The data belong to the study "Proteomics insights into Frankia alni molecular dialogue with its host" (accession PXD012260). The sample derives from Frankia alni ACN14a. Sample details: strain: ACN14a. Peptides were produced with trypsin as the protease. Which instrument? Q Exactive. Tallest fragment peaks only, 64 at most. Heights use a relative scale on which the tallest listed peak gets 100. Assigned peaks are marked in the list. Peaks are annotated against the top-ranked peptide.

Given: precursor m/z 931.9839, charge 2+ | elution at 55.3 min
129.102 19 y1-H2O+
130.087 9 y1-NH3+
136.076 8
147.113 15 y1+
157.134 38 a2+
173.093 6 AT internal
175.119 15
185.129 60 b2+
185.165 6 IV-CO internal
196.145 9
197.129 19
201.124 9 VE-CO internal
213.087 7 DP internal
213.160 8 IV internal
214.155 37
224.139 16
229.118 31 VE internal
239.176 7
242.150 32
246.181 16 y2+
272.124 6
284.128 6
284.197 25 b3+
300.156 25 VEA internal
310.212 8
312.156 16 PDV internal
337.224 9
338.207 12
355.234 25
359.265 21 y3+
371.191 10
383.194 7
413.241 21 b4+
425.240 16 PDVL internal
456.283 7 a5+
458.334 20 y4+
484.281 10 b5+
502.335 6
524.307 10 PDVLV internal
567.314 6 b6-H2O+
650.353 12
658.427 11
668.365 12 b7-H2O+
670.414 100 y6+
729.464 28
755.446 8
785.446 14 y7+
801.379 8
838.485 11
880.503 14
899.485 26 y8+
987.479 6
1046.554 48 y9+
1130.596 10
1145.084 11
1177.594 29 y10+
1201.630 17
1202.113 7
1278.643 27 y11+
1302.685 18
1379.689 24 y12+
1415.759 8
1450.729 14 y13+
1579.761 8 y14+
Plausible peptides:
* AIVEATTMFNDPDVLVK: 0.99
Calculated monoisotopic mass: 1861.9496 Da
Error: +2.0 ppm
Explained intensity: 64%
Bond coverage: 14 of 16
Protein: Pyridoxal 5'-phosphate synthase subunit PdxS (pdx1, Q0RNV1)
Protein positions: 266-282
Taxon: Frankia alni
Measured neutral mass: 1861.953 Da